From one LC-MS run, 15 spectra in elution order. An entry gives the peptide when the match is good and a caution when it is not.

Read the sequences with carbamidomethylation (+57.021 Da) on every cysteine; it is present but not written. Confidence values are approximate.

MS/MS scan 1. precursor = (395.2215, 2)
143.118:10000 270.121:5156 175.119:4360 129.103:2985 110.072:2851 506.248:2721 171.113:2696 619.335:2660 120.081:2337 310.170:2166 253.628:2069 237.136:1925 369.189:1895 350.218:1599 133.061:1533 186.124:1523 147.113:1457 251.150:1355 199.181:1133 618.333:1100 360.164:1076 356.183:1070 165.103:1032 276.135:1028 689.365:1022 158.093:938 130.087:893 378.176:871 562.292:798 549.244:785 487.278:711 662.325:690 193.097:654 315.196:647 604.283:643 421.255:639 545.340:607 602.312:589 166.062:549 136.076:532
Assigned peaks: 133.061 (y1 +N); 270.121 (y2 +H); 369.189 (y3 +V); 506.248 (y4 +H); 253.628 (y4^2); 619.335 (y5 +I); 310.170 (y5^2); 171.113 (b2 +GI); 421.255 (b4 +IH); 602.312 (y5-NH3); 143.118 (a2); 237.136 (HV internal); 251.150 (IH internal); 350.218 (IHV internal); 487.278 (IHVH internal); 110.072 (H immonium)
Match: GIIHVHN (confident, 98%)
Mods: none | Calculated monoisotopic mass: 788.4293 Da | From protein: Glucosamine-6-phosphate isomerase 1 isoform X1 (gnpda1, A0AC58H6B4) | Taxon: Danio rerio | Order not shown by the fragments: G1-I2

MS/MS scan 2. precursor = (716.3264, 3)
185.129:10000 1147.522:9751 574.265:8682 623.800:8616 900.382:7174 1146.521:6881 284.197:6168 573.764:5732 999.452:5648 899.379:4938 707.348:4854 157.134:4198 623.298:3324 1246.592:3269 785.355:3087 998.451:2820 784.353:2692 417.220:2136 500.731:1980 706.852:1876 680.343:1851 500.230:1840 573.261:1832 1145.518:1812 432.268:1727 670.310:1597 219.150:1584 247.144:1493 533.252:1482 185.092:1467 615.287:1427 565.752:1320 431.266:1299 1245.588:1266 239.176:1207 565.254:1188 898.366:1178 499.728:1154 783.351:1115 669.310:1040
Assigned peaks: no ion series assigned
Match: unassigned

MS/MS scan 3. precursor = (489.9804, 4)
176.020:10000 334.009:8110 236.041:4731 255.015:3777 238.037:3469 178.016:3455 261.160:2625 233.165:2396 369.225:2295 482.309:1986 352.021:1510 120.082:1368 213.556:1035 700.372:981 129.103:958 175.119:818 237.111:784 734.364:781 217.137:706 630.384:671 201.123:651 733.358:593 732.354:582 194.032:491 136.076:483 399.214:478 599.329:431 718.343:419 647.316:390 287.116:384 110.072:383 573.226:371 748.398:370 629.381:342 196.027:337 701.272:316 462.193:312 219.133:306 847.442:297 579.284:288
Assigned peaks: 175.119 (y1 +R); 399.214 (y3 +HS); 599.329 (y5 +SI); 700.372 (y6 +T); 579.284 (y11^2); 573.226 (b4); 287.116 (b4^2); 110.072 (H immonium); 120.082 (F immonium)
Match: HFCQQVN(+0.98)GGDLTSIHSR (leaning, 70%); alternatively anything else (doubtful, 30%)

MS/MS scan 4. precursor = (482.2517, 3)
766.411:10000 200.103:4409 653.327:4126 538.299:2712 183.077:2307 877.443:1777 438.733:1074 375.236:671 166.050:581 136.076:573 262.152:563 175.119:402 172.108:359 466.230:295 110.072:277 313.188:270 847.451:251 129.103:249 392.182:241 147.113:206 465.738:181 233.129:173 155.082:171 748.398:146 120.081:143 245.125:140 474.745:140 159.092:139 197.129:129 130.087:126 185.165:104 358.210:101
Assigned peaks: 147.113 (y1 +K); 847.451 (y7); 129.103 (y1-H2O); 130.087 (y1-NH3); 538.299 (y4-H2O); 233.129 (a2); 110.072 (H immonium); 120.081 (F immonium); 136.076 (Y immonium)
Match: PYSLHPHGVFYK (tentative, 45%); alternatively anything else (tentative, 55%)

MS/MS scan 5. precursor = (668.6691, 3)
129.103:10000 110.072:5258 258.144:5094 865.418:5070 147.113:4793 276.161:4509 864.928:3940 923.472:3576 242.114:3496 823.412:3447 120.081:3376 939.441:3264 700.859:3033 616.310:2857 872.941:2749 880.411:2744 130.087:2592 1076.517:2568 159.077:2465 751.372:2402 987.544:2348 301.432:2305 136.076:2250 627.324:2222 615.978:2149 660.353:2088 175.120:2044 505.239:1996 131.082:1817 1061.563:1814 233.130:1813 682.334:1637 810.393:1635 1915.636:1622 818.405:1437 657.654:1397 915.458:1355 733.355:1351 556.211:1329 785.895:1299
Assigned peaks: 147.113 (y1 +K); 276.161 (y2 +E); 505.239 (y4 +ND); 751.372 (y6 +FV); 880.411 (y7 +E); 823.412 (y13^2); 872.941 (y14^2 +V); 923.472 (y15^2 +T); 615.978 (y15^3); 159.077 (b2 +GT); 987.544 (b9); 627.324 (b11^2 +HE); 700.859 (b12^2 +F); 864.928 (b15^2 +VND); 129.103 (y1-H2O); 130.087 (y1-NH3); 258.144 (y2-H2O); 733.355 (y6-H2O); 242.114 (b3-H2O); 131.082 (a2); 110.072 (H immonium); 120.081 (F immonium); 616.310 (y15^3+i)
Match: GTTVVRP(+15.99)M(+15.99)LHEFVNDEK (leaning, 70%); alternatively anything else (doubtful, 30%)

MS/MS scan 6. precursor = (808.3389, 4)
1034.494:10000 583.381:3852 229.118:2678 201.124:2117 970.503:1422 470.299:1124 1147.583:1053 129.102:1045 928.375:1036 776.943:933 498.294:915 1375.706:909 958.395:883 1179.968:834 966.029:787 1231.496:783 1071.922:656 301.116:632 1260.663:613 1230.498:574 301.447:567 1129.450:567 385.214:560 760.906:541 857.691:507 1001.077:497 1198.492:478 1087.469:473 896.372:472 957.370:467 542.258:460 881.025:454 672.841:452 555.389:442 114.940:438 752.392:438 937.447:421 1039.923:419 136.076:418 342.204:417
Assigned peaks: 958.395 (y7); 928.375 (y14^2); 1071.922 (y17^2 +GTE); 1129.450 (y18^2 +D); 1179.968 (y19^2 +T); 1230.498 (y20^2 +T); 1001.077 (y26^3); 229.118 (b2 +VE); 342.204 (b3 +I); 1087.469 (b11); 896.372 (y14-CH4SO^2); 1198.492 (y20-CH4SO^2); 201.124 (a2); 301.116 (GGDA internal); 136.076 (Y immonium)
Match: VEIGGDAQTTDGTEPSHM(+15.99)HYEDDENYFR as its M+1 isotope (leaning, 80%); alternatively VEIGGDAQTTDGTEP(+15.99)SHMHYEDDENYFR as its M+1 isotope (doubtful, 5%)
These differ only in where the modification sits.
From protein: Galactocerebrosidase (galcb, Q7ZUD5) | Taxon: Danio rerio

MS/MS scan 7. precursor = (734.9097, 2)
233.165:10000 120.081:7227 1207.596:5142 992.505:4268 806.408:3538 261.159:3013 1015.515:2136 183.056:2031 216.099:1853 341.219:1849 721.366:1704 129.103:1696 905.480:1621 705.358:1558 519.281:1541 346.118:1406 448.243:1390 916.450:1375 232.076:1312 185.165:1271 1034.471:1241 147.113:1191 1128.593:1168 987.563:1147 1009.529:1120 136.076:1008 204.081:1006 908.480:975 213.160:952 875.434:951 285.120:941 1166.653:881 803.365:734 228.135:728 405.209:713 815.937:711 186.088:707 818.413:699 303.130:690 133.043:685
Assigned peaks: 803.365 (y7); 916.450 (y8 +I); 1015.515 (y9 +V); 1128.593 (y10 +I); 213.160 (b2 +VI); 341.219 (b3 +Q); 1166.653 (b10); 186.088 (y2-H2O); 185.165 (a2)
Match: VIQIVINRDDVQG (fairly confident, 90%)
Mods: none | Calculated monoisotopic mass: 1467.8045 Da | From protein: AP-2 complex subunit alpha (ap2a1, A0AB32TP30) | Taxon: Danio rerio | Order not shown by the fragments: V1-I2, N7-D10, V11-G13

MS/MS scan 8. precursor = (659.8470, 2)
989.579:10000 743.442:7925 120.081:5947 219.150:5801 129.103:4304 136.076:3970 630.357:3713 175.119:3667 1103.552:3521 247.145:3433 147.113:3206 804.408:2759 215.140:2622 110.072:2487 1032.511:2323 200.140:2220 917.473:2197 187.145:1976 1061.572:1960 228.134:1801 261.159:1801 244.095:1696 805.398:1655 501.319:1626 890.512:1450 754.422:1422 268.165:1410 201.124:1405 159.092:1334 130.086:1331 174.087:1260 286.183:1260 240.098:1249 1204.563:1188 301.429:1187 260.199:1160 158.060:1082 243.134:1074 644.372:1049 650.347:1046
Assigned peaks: 175.119 (y1 +R); 644.372 (y5); 804.408 (y6 +C); 917.473 (y7 +L); 1032.511 (y8 +D); 1103.552 (y9 +A); 215.140 (b2 +LT); 268.165 (b3-H2O); 187.145 (a2); 650.347 (parent-H2O^2)
Match: LTADLCDQILR as its M+1 isotope (confident, 99%)
Mods: only the fixed ones | Calculated monoisotopic mass: 1316.6758 Da | From protein: F-actin-uncapping protein LRRC16A isoform X1 (carmil1, A0AC58HZI8) | Taxon: Danio rerio | Order not shown by the fragments: L1-T2, D7-L10

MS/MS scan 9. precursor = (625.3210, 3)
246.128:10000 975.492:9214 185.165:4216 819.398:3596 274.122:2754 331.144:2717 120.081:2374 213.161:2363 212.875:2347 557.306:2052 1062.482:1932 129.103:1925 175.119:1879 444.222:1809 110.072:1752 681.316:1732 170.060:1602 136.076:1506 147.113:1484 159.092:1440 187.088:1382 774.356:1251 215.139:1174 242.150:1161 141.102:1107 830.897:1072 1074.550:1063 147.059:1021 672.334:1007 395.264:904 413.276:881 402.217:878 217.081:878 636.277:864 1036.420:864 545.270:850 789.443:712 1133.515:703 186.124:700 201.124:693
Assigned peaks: 175.119 (y1 +R); 1133.515 (y10); 681.316 (y12^2 +DI); 774.356 (y13^2 +W); 830.897 (y14^2 +L); 213.161 (b2 +LV); 185.165 (a2); 159.092 (W immonium)
Match: LVLWDINEDGNKETAR as its M+1 isotope (fairly confident, 90%)
Mods: none | Calculated monoisotopic mass: 1871.9377 Da | From protein: Epidermal retinol dehydrogenase 2 (sdr16c5b, Q7SZ49) | Taxon: Danio rerio | Order not shown by the fragments: L1-V2, D5-I6, N7-A15

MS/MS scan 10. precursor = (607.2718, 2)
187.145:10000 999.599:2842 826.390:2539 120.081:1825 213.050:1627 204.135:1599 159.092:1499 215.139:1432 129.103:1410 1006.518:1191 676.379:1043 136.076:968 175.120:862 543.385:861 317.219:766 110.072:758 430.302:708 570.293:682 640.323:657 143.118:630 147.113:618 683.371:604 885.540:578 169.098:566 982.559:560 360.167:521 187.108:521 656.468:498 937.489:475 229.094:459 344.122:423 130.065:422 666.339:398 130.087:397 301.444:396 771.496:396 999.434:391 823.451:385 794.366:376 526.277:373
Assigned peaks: 175.120 (y1 +R); 526.277 (y4 +GFF); 640.323 (y5 +N); 826.390 (y7 +GE); 120.081 (F immonium); 159.092 (W immonium)
Match: GSGWGENGFFR (leaning, 80%); alternatively anything else (doubtful, 20%)

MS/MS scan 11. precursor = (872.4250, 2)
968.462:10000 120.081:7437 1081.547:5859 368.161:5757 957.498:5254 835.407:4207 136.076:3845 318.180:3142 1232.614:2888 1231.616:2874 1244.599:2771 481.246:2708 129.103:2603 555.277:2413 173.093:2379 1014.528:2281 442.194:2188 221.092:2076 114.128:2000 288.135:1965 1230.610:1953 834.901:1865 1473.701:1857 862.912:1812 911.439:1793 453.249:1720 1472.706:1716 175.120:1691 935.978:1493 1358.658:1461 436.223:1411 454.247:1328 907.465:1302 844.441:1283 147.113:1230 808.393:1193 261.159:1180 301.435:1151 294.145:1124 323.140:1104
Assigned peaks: 175.120 (y1 +R); 911.439 (y7); 968.462 (y8 +G); 1081.547 (y9 +I); 1244.599 (y10 +Y); 1358.658 (y11 +N); 1472.706 (y12 +N); 173.093 (b2 +TA); 136.076 (Y immonium); 1473.701 (y12+i)
Match: TAVNNYIGSLNW(+15.99)GYR (leaning, 70%); alternatively anything else (doubtful, 30%)

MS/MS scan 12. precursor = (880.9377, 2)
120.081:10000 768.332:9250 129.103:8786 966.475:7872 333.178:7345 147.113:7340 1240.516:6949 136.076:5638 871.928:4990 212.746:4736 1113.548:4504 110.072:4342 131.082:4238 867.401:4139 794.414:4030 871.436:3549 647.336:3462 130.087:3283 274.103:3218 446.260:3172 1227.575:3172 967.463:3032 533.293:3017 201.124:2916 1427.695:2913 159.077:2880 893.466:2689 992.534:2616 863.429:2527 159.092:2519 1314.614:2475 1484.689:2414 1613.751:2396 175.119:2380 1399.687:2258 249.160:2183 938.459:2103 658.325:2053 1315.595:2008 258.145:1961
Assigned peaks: 147.113 (y1 +K); 333.178 (y3 +GE); 446.260 (y4 +L); 533.293 (y5 +S); 647.336 (y6 +N); 794.414 (y7 +F); 893.466 (y8 +V); 992.534 (y9 +V); 768.332 (b6); 867.401 (b7 +V); 966.475 (b8 +V); 1113.548 (b9 +F); 1227.575 (b10 +N); 1314.614 (b11 +S); 1427.695 (b12 +L); 1613.751 (b14 +GE); 129.103 (y1-H2O); 130.087 (y1-NH3); 258.145 (y2-H2O); 871.436 (parent-H2O^2); 871.928 (parent-NH3^2); 201.124 (SL internal); 120.081 (F immonium); 136.076 (Y immonium)
Match: FRDYADVVFNSLGEK as its M+1 isotope (confident, 99%)
Mods: none | Calculated monoisotopic mass: 1758.8577 Da | From protein: Lactase/phlorizin hydrolase isoform X1 (lct, A0A8M9QKD0) | Taxon: Danio rerio | Order not shown by the fragments: F1-D6, G13-E14

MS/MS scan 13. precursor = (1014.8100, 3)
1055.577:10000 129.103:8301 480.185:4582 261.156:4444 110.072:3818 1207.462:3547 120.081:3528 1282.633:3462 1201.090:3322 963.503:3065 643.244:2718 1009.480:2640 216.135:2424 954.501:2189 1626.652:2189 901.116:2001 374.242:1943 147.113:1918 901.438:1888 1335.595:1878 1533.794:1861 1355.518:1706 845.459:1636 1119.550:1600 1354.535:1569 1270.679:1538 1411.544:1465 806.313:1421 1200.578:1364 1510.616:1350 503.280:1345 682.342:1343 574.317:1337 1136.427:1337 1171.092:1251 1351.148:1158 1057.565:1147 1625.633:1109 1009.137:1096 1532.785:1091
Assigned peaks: 147.113 (y1 +K); 261.156 (y2 +N); 374.242 (y3 +I); 503.280 (y4 +E); 574.317 (y5 +A); 1055.577 (y10); 1270.679 (y12 +SK); 1532.785 (y14 +DF); 1200.578 (y22^2); 480.185 (b4); 643.244 (b5 +Y); 806.313 (b6 +Y); 1136.427 (b9 +NSE); 1207.462 (b10 +A); 1354.535 (b11 +F); 1411.544 (b12 +G); 1510.616 (b13 +V); 1625.633 (b14 +D); 129.103 (y1-H2O); 1009.137 (parent-NH3^3); 216.135 (SK internal); 110.072 (H immonium); 120.081 (F immonium); 1009.480 (parent-NH3^3+i); 1201.090 (y22^2+i); 1533.794 (y14+i)
Match: (+27.99)-DAQHYYNSEAFGVDFSKPEIAAAEINK (doubtful, 35%); alternatively anything else (leaning, 65%)

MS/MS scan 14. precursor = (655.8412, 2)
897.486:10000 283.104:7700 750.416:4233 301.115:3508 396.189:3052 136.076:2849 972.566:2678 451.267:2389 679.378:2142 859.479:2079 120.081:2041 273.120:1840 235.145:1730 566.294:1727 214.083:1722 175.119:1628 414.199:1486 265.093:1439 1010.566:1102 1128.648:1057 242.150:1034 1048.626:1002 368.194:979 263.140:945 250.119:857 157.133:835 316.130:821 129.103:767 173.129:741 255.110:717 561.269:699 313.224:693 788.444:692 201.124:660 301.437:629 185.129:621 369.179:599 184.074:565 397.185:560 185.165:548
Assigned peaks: 175.119 (y1 +R); 451.267 (y3 +LY); 566.294 (y4 +D); 679.378 (y5 +L); 750.416 (y6 +A); 897.486 (y7 +F); 1010.566 (y8 +L); 214.083 (b2 +(+27.99)-AN); 301.115 (b3 +S); 414.199 (b4 +L); 561.269 (b5 +F); 283.104 (b3-H2O); 396.189 (b4-H2O); 273.120 (a3); 157.133 (AL-CO internal); 173.129 (SL-CO internal); 185.129 (AL internal); 201.124 (SL internal); 120.081 (F immonium); 136.076 (Y immonium)
Match: (+27.99)-ANSLFALDLYR (fairly confident, 90%)
Mods: formylation on the N-terminus | Calculated monoisotopic mass: 1309.6667 Da | Order not shown by the fragments: A1-N2, L9-Y10

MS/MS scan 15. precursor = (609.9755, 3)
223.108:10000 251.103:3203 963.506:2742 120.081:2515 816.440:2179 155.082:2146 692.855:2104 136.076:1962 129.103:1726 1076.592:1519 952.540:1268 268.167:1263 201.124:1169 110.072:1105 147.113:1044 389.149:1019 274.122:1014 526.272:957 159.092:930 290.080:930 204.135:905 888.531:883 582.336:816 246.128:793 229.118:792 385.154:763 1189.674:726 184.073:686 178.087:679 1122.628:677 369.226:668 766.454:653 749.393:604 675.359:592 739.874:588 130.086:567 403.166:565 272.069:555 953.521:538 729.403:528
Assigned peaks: 147.113 (y1 +K); 204.135 (y2 +G); 582.336 (y5 +HQL); 729.403 (y6 +F); 816.440 (y7 +S); 963.506 (y8 +F); 1076.592 (y9 +L); 1189.674 (y10 +L); 675.359 (y11^2 +C); 739.874 (y12^2 +E); 251.103 (b2 +SY); 129.103 (y1-H2O); 130.086 (y1-NH3); 223.108 (a2); 201.124 (VE-CO internal); 229.118 (VE internal); 246.128 (CL-CO internal); 272.069 (EC-H2O internal); 274.122 (CL internal); 290.080 (EC internal); 385.154 (ECL-H2O internal); 389.149 (VEC internal); 403.166 (ECL internal); 110.072 (H immonium); 120.081 (F immonium); 136.076 (Y immonium)
Match: SYVECLLFSFHQLGK (confident, 99%)
Mods: only the fixed ones | Calculated monoisotopic mass: 1826.9025 Da | From protein: Apoptosis inhibitor 5 (api5, R4GDP5) | Taxon: Danio rerio | Order not shown by the fragments: S1-Y2, H11-L13

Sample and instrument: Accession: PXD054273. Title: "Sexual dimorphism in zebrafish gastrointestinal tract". The biological material was derived from Danio rerio. Conditions of this sample: material: gastrointestinal tract. Digestion: trypsin. Instrument: Q Exactive HF; fragmentation: HCD.